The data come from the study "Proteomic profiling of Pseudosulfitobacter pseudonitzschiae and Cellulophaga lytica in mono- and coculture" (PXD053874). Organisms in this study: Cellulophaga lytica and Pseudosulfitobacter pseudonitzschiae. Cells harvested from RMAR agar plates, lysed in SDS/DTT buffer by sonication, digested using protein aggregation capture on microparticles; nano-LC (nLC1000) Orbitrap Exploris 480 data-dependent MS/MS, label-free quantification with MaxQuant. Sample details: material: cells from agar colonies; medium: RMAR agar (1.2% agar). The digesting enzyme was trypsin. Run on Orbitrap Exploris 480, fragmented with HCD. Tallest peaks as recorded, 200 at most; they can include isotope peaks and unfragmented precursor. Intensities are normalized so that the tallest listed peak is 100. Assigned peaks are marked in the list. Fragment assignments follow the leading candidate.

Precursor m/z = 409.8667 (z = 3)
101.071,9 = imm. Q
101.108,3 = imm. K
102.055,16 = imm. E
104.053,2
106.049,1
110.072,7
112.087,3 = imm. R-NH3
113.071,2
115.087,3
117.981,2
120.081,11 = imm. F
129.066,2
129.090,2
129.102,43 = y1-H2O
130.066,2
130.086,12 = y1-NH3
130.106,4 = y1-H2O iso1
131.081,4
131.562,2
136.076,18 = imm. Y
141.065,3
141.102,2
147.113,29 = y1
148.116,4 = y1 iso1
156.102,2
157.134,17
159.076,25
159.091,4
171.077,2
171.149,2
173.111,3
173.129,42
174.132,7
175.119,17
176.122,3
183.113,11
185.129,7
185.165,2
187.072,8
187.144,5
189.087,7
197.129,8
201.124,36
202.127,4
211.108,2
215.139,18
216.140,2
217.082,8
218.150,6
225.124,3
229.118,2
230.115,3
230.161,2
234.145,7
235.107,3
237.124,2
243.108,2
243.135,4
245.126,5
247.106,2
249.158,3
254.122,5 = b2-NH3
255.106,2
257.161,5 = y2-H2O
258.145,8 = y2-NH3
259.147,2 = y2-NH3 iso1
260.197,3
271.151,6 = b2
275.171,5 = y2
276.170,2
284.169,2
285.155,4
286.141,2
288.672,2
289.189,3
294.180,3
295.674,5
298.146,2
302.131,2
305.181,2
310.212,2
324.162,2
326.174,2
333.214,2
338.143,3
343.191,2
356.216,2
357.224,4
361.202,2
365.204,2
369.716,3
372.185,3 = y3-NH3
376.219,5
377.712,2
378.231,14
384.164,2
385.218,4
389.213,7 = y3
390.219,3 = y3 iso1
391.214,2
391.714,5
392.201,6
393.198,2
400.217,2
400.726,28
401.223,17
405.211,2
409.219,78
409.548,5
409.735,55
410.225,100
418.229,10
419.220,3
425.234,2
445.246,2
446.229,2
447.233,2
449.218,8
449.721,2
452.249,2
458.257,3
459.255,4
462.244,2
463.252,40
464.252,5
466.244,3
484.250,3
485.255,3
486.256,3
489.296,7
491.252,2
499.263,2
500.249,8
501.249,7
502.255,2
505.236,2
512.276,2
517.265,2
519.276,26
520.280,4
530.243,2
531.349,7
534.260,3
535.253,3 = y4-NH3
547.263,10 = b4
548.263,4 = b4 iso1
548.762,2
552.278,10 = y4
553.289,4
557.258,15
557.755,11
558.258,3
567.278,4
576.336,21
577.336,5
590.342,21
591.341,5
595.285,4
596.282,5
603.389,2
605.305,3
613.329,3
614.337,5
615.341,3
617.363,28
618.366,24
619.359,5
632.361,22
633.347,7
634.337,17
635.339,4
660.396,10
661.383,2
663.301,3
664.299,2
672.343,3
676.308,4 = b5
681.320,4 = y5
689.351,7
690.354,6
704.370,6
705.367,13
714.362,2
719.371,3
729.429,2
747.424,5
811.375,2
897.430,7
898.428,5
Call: NRFEEYNQK [fairly confident]
PTMs: none
Molecular formula: C53H78N16O18
Calculated monoisotopic mass: 1226.5680 Da
Bond coverage: 6 of 8
Neutral mass: 1226.578 Da
Another precursor seems to contribute: ISESDKDFASK (3+), giving 201.12 = b2, 234.15 = y2, 305.18 = y3, 452.25 = y4, 567.28 = y5, 897.43 = y8